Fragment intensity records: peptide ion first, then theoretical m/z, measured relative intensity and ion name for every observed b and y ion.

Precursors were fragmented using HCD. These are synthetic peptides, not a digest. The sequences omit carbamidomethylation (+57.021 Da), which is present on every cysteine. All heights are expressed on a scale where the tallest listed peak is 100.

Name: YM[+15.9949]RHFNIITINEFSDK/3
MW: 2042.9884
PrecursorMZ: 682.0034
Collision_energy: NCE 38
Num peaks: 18
147.1128 16 y1
302.6367 6 b4(2+)
349.1718 30 y3
376.1709 15 b5(2+)
433.1923 100 b6(2+)
467.2071 16 b3
489.7343 19 b7(2+)
496.2402 30 y4
546.2764 4 b8(2+)
604.2661 21 b4
625.2828 10 y5
739.3257 25 y6
751.3344 7 b5
852.4098 13 y7
865.3774 19 b6
953.4575 29 y8
978.4614 6 b7
1066.5415 10 y9

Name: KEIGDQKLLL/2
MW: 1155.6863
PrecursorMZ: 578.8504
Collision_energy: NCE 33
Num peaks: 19
132.1019 14 y1
245.1860 68 y2
258.1448 26 b2
358.2700 4 y3
371.2289 46 b3
400.2191 7 b7(2+)
428.2504 9 b4
456.7611 100 b8(2+)
486.3650 16 y4
513.3031 65 b9(2+)
543.2773 44 b5
614.4236 12 y5
671.3359 44 b6
786.4720 25 y7
799.4308 74 b7
899.5560 37 y8
912.5149 74 b8
1025.5990 7 b9
1028.5986 19 y9

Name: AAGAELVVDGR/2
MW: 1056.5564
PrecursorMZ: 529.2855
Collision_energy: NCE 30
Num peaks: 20
143.0815 33 b2
175.1190 2 y1
200.1030 52 b3
232.1404 49 y2
271.1401 25 b4
273.1557 2 y5(2+)
329.6978 1 y6(2+)
347.1674 22 y3
394.2191 2 y7(2+)
400.1827 17 b5
446.2358 68 y4
493.7669 3 y10(2+)
513.2667 14 b6
545.3042 100 y5
612.3351 4 b7
658.3882 84 y6
787.4308 76 y7
858.4680 17 y8
915.4894 67 y9
986.5266 4 y10

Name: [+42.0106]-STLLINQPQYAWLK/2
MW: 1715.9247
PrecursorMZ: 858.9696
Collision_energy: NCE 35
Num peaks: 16
147.1128 8 y1
231.0975 12 b2
260.1969 12 y2
344.1816 100 b3
446.2762 14 y3
457.2657 43 b4
517.3133 13 y4
570.3497 4 b5
680.3766 9 y5
808.4352 2 y6
812.4512 5 b7
905.4880 39 y7
1033.5465 2 y8
1147.5895 16 y9
1260.6736 11 y10
1373.7576 3 y11

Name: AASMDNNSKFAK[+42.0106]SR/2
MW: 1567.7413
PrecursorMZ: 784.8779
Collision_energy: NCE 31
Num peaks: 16
143.0815 12 b2
230.1135 44 b3
262.1510 44 y2
432.2565 36 y3
503.2936 64 y4
547.2911 39 y9(2+)
604.8046 15 y10(2+)
650.3621 100 y5
670.3248 42 y11(2+)
713.8408 98 y12(2+)
749.3594 19 y13(2+)
778.4570 18 y6
865.4890 44 y7
979.5320 22 y8
1093.5748 16 y9
1208.6018 59 y10

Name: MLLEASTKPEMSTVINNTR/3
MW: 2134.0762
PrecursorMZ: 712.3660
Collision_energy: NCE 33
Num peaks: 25
175.1190 10 y1
245.1318 64 b2
276.1666 2 y2
358.2159 15 b3
390.2096 4 y3
487.2585 7 b4
504.2525 23 y4
617.3365 48 y5
631.3139 8 y11(2+)
695.3614 14 y12(2+)
716.4050 21 y6
745.8852 2 y13(2+)
746.3753 2 b7
789.4012 10 y14(2+)
816.4228 4 b15(2+)
817.4526 14 y7
824.9198 23 y15(2+)
889.4411 35 y16(2+)
904.4847 19 y8
945.9831 39 y17(2+)
1002.5251 6 y18(2+)
1035.5251 10 y9
1164.5677 5 y10
1261.6205 100 y11
1389.7155 2 y12

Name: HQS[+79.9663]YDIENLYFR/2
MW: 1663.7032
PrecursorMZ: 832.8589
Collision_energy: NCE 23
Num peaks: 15
175.1190 18 y1
266.1248 100 b2
433.1231 27 b3
485.2507 56 y3
598.3348 21 y4
711.2134 49 b5
712.3777 43 y5
764.3294 96 y11(2+)
841.4203 67 y6
953.3400 32 b7
954.5043 52 y7
1069.5312 65 y8
1180.4670 39 b9
1232.5946 46 y9
1399.5930 67 y10

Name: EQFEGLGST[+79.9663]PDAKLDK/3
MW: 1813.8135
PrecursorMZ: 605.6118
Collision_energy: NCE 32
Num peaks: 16
147.1128 27 y1
258.1085 39 b2
262.1397 21 y2
375.2238 16 y3
393.7214 36 y7(2+)
503.3188 10 y4
556.2552 52 y10(2+)
574.3559 18 y5
612.7972 10 y11(2+)
641.3079 55 y12(2+)
689.3828 8 y6
705.8292 9 y13(2+)
761.3464 7 b7
779.3635 28 y14(2+)
786.4356 100 y7
1111.5031 20 y10

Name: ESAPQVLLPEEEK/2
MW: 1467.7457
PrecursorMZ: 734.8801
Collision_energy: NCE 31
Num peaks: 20
147.1128 4 y1
217.0819 4 b2
276.1554 6 y2
288.1190 3 b3
405.1980 6 y3
513.2303 2 b5
534.2406 1 y4
542.7979 1 y9(2+)
591.3243 88 y10(2+)
612.2988 3 b6
626.8428 6 y11(2+)
631.2933 100 y5
725.3828 2 b7
744.3774 40 y6
838.4669 2 b8
857.4615 55 y7
956.5299 41 y8
1084.5885 11 y9
1181.6412 25 y10
1252.6783 2 y11

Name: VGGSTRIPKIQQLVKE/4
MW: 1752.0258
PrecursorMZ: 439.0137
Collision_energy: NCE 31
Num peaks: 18
148.0604 22 y1
157.0972 5 b2
276.1554 22 y2
375.2238 4 y3
429.2582 2 y7(2+)
488.3079 3 y4
513.9788 1 y13(3+)
532.9859 12 y14(3+)
541.8320 3 y9(2+)
551.9930 100 y15(3+)
569.3406 2 b11(2+)
598.3741 2 y10(2+)
616.3665 4 y5
633.3699 3 b12(2+)
676.4246 5 y11(2+)
689.9119 12 b13(2+)
744.4250 4 y6
857.5091 2 y7

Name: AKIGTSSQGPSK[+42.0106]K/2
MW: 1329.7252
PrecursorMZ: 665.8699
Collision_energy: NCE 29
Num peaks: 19
147.1128 12 y1
200.1394 61 b2
313.2234 27 b3
317.2183 7 y2
370.2449 3 b4
471.2926 3 b5
501.3031 9 y4
558.3246 25 y5
566.3038 18 y11(2+)
630.3513 28 y12(2+)
686.3832 8 y6
773.4152 31 y7
830.4366 3 b9
860.4472 23 y8
961.4949 17 y9
1014.5214 3 b11
1018.5164 100 y10
1131.6005 88 y11
1184.6270 8 b12

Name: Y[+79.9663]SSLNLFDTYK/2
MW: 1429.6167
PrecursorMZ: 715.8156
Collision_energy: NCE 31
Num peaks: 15
147.1128 15 y1
310.1761 20 y2
331.0690 43 b2
411.2238 31 y3
418.1010 38 b3
526.2507 42 y4
531.1851 1 b4
645.2280 4 b5
673.3192 78 y5
758.3121 8 b6
786.4033 54 y6
900.4462 100 y7
1013.5302 38 y8
1100.5623 55 y9
1187.5942 12 y10